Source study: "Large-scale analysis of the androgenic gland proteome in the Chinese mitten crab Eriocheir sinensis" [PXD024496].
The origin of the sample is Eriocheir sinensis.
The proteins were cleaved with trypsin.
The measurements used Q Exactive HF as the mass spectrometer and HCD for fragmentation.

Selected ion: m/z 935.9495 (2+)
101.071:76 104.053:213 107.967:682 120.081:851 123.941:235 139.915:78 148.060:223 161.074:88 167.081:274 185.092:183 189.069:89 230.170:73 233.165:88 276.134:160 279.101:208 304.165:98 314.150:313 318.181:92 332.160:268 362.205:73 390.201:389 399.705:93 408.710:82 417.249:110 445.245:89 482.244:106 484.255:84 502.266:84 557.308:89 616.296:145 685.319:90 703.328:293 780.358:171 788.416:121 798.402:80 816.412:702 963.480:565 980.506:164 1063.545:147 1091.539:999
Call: (+229.16)-C(+57.02)PESLFQPSFLGME
Certainty: high
Elemental formula: C81[13C]4H128N17[15N]O25S2
Theoretical neutral mass: 1869.8844 Da
Explained intensity: 79%
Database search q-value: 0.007
Source protein: Skeletal muscle actin 1 (ActSK1, A0A0B5J9E4)
Protein positions: 258-271
Cleavage: one end was not made by the enzyme
Annotation: 101.071 -> immonium Q | 104.053 -> immonium M | 120.081 -> immonium F | 148.060 -> y1+ | 161.074 -> int(GM-CO) | 167.081 -> int(PS-H2O) | 185.092 -> int(PS) | 189.069 -> int(GM) | 230.170 -> tag ion | 276.134 -> int(FQ) | 279.101 -> y2+ | 314.150 -> int(PSF-H2O) | 318.181 -> int(FLG) | 332.160 -> int(PSF) | 362.205 -> a1+ | 390.201 -> b1+ | 445.245 -> int(PSFL) | 502.266 -> int(PSFLG) | 616.296 -> b3+ | 685.319 -> b4-H2O+ | 703.328 -> b4+ | 780.358 -> y7+ | 788.416 -> a5+ | 798.402 -> b5-H2O+ | 816.412 -> b5+ | 963.480 -> b6+ | 1063.545 -> a7+ | 1091.539 -> b7+